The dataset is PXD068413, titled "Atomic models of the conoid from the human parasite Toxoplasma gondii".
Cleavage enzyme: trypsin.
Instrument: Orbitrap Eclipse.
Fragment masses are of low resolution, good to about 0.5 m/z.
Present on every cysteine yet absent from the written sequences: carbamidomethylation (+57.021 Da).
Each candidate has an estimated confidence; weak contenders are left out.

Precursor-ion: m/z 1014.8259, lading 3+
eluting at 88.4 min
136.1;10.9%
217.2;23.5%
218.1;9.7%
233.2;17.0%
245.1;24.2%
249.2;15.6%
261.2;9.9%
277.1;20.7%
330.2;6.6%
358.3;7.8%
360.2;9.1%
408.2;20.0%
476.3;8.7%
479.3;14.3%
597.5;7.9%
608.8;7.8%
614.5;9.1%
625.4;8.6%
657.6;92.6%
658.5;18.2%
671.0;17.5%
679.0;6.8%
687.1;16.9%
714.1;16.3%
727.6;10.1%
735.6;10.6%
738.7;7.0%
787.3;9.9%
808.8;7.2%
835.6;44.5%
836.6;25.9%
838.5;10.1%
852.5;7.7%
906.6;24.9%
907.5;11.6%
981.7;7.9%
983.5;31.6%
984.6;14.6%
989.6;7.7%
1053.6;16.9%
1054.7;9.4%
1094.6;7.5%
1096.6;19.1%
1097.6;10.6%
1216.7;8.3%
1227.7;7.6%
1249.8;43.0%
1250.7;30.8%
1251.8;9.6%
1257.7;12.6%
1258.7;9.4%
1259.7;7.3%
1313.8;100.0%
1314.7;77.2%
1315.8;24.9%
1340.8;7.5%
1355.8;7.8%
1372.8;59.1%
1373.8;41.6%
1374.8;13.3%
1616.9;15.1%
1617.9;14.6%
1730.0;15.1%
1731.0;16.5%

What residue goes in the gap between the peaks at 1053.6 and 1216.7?
For a gap of 163.1, the match is tyrosine (Y), with residue mass 163.1.

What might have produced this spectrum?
{"LYLPVHEQNYDPFIPYM[Oxidation]APYVEEAK": "high"}

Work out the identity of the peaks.
mz,ion
476.3,y4
738.7,y6
835.6,y7
906.6,y8
1053.6,y9
1216.7,y10
608.8,y10 2+
1313.8,y11
657.6,y11 2+
714.1,y12 2+
277.1,b2
852.5,b7
1094.6,b9
1257.7,b10
1372.8,b11
687.1,b11 2+
735.6,b12 2+
1616.9,b13
1730.0,b14
330.2,y3-NH3
1355.8,b11-NH3
249.2,a2
136.1,Imm-Y
836.6,y7 isotope
907.5,y8 isotope
1054.7,y9 isotope
1258.7,b10 isotope
1314.7,y11 isotope
1373.8,b11 isotope
1617.9,b13 isotope
1731.0,b14 isotope

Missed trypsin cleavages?
Missed sites: 0.

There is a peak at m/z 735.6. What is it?
m/z 735.6 corresponds to b12 2+, i.e. the first 12 residues (LYLPVHEQNYDP), charge 2+.

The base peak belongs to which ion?
The signal at m/z 1313.8 corresponds to y11, namely the last 11 residues (PYMAPYVEEAK), charge 1+.